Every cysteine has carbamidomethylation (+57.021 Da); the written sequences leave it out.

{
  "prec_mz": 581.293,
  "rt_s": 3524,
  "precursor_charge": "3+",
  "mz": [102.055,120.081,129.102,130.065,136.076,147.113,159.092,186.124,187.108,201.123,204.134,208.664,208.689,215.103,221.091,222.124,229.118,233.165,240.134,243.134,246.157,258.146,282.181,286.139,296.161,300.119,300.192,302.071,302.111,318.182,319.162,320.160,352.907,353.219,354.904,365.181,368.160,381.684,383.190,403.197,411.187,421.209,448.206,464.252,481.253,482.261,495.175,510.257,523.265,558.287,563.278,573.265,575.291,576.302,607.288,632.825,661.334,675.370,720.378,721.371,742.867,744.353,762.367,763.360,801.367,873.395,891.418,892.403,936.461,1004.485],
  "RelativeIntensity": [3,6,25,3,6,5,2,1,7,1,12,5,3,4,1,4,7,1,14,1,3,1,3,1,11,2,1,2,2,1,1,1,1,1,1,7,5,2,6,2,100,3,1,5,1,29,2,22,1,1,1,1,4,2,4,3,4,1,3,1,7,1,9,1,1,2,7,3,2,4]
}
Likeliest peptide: EKYGFLLEGEKEDGK
Match confidence: 0.99
PTMs: none; Molecular formula: C78H120N18O27; Cleavages seen: 11 of 14; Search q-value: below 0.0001; Organism: Arabidopsis thaliana; Neutral mass: 1740.857 Da
Interpreted peaks: y1 = 147.113; y2 = 204.134; y3 = 319.162; y4 = 448.206; y5 = 576.302; y7 = 762.367; y7++ = 381.684; y8 = 891.418; y9 = 1004.485; y11++ = 632.825; y12++ = 661.334; y13++ = 742.867; b2 = 258.146; b3 = 421.209; y1-H2O = 129.102; y2-H2O = 186.124; y2-NH3 = 187.108; y5-H2O = 558.287; y7-H2O = 744.353; y8-H2O = 873.395; b2-H2O = 240.134; b3-H2O = 403.197; b5-H2O = 607.288; b6-H2O = 720.378; b9-H2O++ = 510.257; a1 = 102.055; parent-H2O+++ = 575.291; GFL internal = 318.182; YGF internal = 368.160; F immonium = 120.081; Y immonium = 136.076

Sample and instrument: The analysed material came from Arabidopsis thaliana. Sample details: strain: Columbia-0; genotype: wild type. The digest was prepared with trypsin. Fragmentation by HCD; spectra measured on Q Exactive HF.